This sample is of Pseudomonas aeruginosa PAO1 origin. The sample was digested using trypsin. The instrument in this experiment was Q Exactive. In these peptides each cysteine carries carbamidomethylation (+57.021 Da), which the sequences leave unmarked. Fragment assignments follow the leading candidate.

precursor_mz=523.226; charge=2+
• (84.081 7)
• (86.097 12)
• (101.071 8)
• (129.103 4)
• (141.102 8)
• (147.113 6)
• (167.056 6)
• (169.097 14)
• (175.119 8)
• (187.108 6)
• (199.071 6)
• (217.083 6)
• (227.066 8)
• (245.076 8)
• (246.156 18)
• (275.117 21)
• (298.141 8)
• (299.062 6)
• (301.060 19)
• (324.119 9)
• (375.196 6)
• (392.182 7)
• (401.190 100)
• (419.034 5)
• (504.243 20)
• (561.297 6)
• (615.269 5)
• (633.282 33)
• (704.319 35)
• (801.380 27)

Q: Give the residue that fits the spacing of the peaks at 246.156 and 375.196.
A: It works out to 129.040, which fits glutamate (E) (residue mass 129.043).

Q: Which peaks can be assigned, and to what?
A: 175.119 is y1 +R, 246.156 is y2 +A, 375.196 is y3 +E, 504.243 is y4 +E, 633.282 is y5 +E, 704.319 is y6 +A, 801.380 is y7 +P, 401.190 is y7²⁺, 245.076 is b2 +ED, 615.269 is y5-H2O, 392.182 is y7-H2O²⁺, 227.066 is b2-H2O, 324.119 is b3-H2O, 217.083 is a2, 141.102 is PA-CO internal, 169.097 is PA internal, 298.141 is PAE internal

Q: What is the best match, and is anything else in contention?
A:
1) EDPAEEEAR - very high

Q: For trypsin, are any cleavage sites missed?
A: No missed cleavages.